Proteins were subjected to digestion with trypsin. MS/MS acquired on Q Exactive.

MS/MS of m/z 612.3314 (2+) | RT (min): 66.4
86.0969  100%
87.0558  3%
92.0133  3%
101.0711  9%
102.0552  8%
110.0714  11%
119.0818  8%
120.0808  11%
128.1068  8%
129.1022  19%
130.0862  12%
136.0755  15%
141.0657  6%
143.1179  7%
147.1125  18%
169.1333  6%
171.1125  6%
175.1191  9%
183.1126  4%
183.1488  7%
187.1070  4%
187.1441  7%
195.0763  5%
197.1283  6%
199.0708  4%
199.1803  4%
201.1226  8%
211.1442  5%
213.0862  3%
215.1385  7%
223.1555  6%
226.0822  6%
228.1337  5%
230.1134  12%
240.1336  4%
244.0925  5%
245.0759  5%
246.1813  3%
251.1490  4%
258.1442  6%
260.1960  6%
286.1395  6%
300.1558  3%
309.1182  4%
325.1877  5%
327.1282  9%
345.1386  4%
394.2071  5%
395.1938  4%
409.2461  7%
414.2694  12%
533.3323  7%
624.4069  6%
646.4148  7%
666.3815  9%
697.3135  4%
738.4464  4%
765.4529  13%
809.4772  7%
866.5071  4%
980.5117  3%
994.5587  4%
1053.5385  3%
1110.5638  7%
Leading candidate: LGDEYLSSVIK
Estimated confidence: secure, 99%
Formula: C55H90N12O19 | Intensity explained: 45% | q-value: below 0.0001 | Neutral mass: 1222.648 Da | Residues the ladder does not order: S7-V9
Explained peaks: imm. L/I 86.0969; imm. E 102.0552; y(1)-H2O 129.1022; y(1)-NH3 130.0862; imm. Y 136.0755; a(2) 143.1179; y(1) 147.1125; b(2) 171.1125; a(3) 258.1442; y(2) 260.1960; b(3) 286.1395; y(5) 533.3323; y(6) 646.4148; y(7) 809.4772; y(9) 1053.5385; y(10) 1110.5638